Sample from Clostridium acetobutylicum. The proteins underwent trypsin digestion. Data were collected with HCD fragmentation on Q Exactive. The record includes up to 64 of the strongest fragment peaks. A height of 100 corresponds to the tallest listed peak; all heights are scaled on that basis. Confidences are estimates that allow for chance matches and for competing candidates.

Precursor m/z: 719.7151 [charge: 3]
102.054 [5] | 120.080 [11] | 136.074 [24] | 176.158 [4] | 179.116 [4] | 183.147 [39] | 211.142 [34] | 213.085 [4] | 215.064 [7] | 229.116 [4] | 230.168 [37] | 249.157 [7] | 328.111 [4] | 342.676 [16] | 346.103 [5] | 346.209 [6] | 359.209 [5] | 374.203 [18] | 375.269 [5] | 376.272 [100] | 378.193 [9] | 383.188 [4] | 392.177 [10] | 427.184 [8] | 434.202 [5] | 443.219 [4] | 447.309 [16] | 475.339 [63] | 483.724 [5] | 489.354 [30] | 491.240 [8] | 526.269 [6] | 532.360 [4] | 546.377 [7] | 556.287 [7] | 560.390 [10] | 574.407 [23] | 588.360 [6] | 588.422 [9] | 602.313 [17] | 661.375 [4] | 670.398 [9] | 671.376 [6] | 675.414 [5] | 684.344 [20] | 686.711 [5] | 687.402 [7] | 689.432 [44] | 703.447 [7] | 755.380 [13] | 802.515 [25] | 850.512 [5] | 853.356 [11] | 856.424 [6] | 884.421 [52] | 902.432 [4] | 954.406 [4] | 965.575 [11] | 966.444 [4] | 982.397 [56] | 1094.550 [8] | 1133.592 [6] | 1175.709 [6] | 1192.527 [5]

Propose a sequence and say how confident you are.
(+229.16)-EAGS(+79.97)QAEPLYLDVVK(+229.16)
Match confidence: very strong, 99%
Next best: none

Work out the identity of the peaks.
immonium E (102.054); immonium Y (136.074); int PL-CO (183.147); int PL (211.142); int LD (229.116); tag ion (230.168); b1 (359.209); int PLY (374.203); y1 (376.272); int YLD (392.177); y2 (475.339); b4-H3PO4 (556.287); y3 (574.407); y8²⁺ (588.360); int PLYLD (602.313); b5-H3PO4 (684.344); y4 (689.432); b6-H3PO4 (755.380); y5 (802.515); b6 (853.356); b7-H3PO4 (884.421); a7 (954.406); y6 (965.575); b7 (982.397); b9-H3PO4 (1094.550); y8 (1175.709); b9 (1192.527)